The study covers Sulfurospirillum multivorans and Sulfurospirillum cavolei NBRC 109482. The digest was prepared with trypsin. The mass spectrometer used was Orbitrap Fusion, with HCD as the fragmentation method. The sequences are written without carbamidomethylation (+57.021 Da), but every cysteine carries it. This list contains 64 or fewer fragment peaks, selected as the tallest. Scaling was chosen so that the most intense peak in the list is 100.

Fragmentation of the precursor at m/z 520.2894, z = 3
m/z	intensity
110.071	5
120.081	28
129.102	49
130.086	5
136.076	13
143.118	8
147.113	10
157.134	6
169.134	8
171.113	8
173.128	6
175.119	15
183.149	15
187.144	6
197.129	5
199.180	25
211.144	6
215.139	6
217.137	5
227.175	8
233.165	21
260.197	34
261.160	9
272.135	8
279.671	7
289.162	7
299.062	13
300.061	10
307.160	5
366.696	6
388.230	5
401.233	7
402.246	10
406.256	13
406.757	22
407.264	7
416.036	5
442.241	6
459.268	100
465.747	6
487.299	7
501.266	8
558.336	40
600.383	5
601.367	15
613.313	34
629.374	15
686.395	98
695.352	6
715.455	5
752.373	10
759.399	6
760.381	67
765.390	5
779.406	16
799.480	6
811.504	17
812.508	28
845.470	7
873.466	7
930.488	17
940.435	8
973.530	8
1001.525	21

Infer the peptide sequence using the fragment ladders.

Precursor at m/z 520.2894 and 3+, hence neutral mass 1557.846 Da.

Stepping through the y ions from the C-terminus, beginning from water plus a proton (19.018):
y1 175.119: +156.101 = R
y2 289.162: +114.043 = N
y3 402.246: +113.084 = L/I
y4 459.268: +57.022 = G
y5 558.336: +99.068 = V
y6 629.374: +71.038 = A
y7 686.395: +57.021 = G
y8 799.480: +113.085 = L/I
MH+ - last y ion: 759.37 = a gap of unknown composition

b series | from N-terminus | start H+ (1.007):
b 401.233: +400.226 = a gap of unknown composition
b 613.313: +212.080 = a gap consistent with D + P
b 760.381: +147.068 = F
b 873.466: +113.085 = L/I
b 930.488: +57.022 = G
b 1001.525: +71.037 = A

From these steps alone: <400.226><212.080>FLGAVGLNR. Any L could be I.

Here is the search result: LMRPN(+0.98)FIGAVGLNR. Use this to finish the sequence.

LMR weighs 400.226, for the gap of 400.226.
PN(+0.98) weighs 212.080, for the gap of 212.080.
Total: 1557.845 Da calculated, 1557.846 Da from the precursor.

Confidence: 0.98
Explained peaks:
y4 459.27
y7 686.40
b6 760.38
y5 558.34
b5 613.31
Imm-F 120.08
b9 1001.53
int FI-CO 233.17
b8 930.49
y6 629.37
y1 175.12
y3 402.25
int FI 261.16
a9 973.53
b9++ 501.27
int IG-CO 143.12
y2-NH3 272.14
int IG 171.11
b7 873.47
b3 401.23
a7 845.47
y2 289.16
y5++ 279.67
y4-NH3 442.24
b8++ 465.75
y8 799.48
a2 217.14
b5++ 307.16